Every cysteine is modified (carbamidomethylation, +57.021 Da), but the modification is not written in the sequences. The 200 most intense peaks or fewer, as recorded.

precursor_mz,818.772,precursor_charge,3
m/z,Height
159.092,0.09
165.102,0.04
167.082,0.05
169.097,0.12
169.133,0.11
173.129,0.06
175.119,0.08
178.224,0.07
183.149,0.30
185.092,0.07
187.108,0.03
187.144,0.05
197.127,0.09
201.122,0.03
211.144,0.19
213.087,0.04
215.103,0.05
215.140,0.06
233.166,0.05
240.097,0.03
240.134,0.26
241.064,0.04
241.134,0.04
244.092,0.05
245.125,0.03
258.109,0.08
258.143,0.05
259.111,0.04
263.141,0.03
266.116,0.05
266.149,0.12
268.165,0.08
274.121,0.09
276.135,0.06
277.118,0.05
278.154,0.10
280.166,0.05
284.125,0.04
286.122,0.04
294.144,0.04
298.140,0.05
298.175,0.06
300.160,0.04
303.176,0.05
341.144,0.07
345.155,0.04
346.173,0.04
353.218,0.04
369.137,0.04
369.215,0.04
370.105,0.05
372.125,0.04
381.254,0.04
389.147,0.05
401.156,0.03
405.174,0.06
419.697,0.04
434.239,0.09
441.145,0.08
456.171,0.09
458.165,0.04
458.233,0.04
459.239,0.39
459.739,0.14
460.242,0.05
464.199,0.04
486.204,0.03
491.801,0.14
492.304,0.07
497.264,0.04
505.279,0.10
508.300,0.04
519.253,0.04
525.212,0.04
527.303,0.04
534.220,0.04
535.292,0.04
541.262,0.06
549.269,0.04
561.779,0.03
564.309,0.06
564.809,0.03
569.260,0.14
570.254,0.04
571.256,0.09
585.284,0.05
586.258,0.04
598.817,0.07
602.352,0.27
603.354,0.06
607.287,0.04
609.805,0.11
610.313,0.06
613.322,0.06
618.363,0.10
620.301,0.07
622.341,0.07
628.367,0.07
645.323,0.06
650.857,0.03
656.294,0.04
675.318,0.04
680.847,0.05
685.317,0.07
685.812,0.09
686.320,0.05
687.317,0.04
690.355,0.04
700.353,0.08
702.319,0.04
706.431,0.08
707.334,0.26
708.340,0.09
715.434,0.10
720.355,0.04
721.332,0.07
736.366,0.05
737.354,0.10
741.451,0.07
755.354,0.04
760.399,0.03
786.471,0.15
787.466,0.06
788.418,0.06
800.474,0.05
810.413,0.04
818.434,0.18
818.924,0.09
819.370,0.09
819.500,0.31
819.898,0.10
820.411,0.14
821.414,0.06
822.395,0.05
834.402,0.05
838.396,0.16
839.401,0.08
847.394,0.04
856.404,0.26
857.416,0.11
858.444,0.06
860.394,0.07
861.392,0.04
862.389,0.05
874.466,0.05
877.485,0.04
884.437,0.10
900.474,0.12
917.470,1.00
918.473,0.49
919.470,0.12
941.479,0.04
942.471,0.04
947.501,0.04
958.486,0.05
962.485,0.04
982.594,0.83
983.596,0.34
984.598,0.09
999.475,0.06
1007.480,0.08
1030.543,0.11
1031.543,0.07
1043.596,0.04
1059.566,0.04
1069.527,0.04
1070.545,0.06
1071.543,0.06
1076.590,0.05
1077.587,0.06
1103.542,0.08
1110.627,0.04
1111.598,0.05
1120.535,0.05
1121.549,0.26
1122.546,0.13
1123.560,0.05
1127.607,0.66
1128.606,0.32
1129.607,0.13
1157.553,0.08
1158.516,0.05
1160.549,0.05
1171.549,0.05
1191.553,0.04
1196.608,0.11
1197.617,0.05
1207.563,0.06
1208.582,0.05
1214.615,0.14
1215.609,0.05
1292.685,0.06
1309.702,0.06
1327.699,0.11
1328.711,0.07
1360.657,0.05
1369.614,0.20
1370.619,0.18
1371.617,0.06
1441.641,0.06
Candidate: ETNELLKELGSLPLPLSTSEQR (very high)
Modified residues: none | Calculated monoisotopic mass: 2453.3013 Da | Intensity explained: 32% | Bonds covered: 12 of 21 | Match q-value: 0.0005 | Protein: Syntaxin-12 (STX12, Q86Y82) | Residues: 76-97 | Organism: Homo sapiens
Explained peaks: 175.119 -> y1, 213.087 -> b2-H2O, 240.134 -> int(LGS-H2O), 258.143 -> int(LGS), 280.166 -> int(SLP-H2O), 298.175 -> int(SLP), 303.176 -> y2, 456.171 -> b4-H2O, 459.239 -> y8++, 459.739 -> y8++ isotope, 460.242 -> y8++ 2nd isotope, 519.253 -> y4, 564.309 -> b10++, 564.809 -> b10++ isotope, 569.260 -> b5-H2O, 598.817 -> b11-H2O++, 620.301 -> y5, 700.353 -> b6, 707.334 -> y6, 708.340 -> y6 isotope, 820.411 -> y7, 821.414 -> y7 isotope, 917.470 -> y8, 918.473 -> y8 isotope, 919.470 -> y8 2nd isotope, 1030.543 -> y9, 1031.543 -> y9 isotope, 1076.590 -> b20++, 1127.607 -> b10, 1128.606 -> b10 isotope, 1129.607 -> b10 2nd isotope, 1196.608 -> b11-H2O, 1197.617 -> b11-H2O isotope, 1214.615 -> b11, 1215.609 -> b11 isotope, 1309.702 -> b12-H2O, 1327.699 -> b12, 1328.711 -> b12 isotope

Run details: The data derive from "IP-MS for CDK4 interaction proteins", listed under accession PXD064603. Sample: Homo sapiens. The sample: strain: HEK-293T; material: cells; genotype: Flag empty vector; treatment: anti-Flag immunoprecipitation; time: 48 h after transfection; extract: Flag M2-agarose pull-down, SDS-PAGE. Enzymatic digestion was performed using trypsin. Fragmentation was carried out by HCD, with Orbitrap Fusion Lumos as the instrument.